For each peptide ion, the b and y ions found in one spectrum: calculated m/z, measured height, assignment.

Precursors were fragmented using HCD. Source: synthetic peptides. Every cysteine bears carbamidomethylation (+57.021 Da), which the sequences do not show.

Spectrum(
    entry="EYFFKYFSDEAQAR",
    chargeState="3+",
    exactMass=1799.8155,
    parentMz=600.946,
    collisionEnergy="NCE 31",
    peaks={175.119: (178, "y1"), 187.611: (14, "y3²⁺"), 223.130: (37, "y4²⁺"), 246.156: (224, "y2"), 293.113: (198, "b2"), 374.215: (498, "y3"), 388.680: (17, "y7²⁺"), 440.182: (33, "b3"), 445.252: (999, "y4"), 574.294: (698, "y5"), 607.794: (627, "y10²⁺"), 681.328: (346, "y11²⁺"), 689.321: (627, "y6"), 754.862: (328, "y12²⁺"), 776.353: (870, "y7"), 836.394: (47, "y13²⁺"), 878.408: (35, "b6"), 923.422: (553, "y8"), 1025.477: (13, "b7"), 1086.485: (677, "y9"), 1214.580: (70, "y10")}
)

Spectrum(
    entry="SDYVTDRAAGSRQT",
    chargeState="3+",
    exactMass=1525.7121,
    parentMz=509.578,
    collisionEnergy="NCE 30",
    peaks={120.066: (18, "y1"), 203.066: (167, "b2"), 248.124: (4, "y2"), 366.130: (122, "b3"), 419.190: (46, "b7²⁺"), 423.731: (120, "y8²⁺"), 465.198: (11, "b4"), 481.244: (101, "y9²⁺"), 491.257: (12, "y4"), 531.768: (999, "y10²⁺"), 548.279: (54, "y5"), 581.302: (727, "y11²⁺"), 619.316: (27, "y6"), 662.834: (809, "y12²⁺"), 690.353: (21, "y7"), 720.347: (122, "y13²⁺"), 908.411: (3, "b8")}
)

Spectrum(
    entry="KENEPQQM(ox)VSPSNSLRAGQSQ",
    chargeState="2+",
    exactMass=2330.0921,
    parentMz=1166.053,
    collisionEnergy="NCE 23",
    peaks={501.230: (999, "b4"), 846.443: (113, "y8"), 854.400: (156, "b7"), 915.942: (495, "y17²⁺"), 921.444: (121, "b16²⁺"), 956.963: (242, "b17²⁺"), 985.473: (172, "b18²⁺"), 1037.484: (327, "y19²⁺"), 1049.503: (280, "b19²⁺"), 1093.019: (588, "b20²⁺"), 1100.504: (492, "b9"), 1102.006: (775, "y20²⁺"), 1144.571: (894, "y11"), 1187.536: (593, "b10"), 1231.603: (555, "y12"), 1330.671: (137, "y13")}
)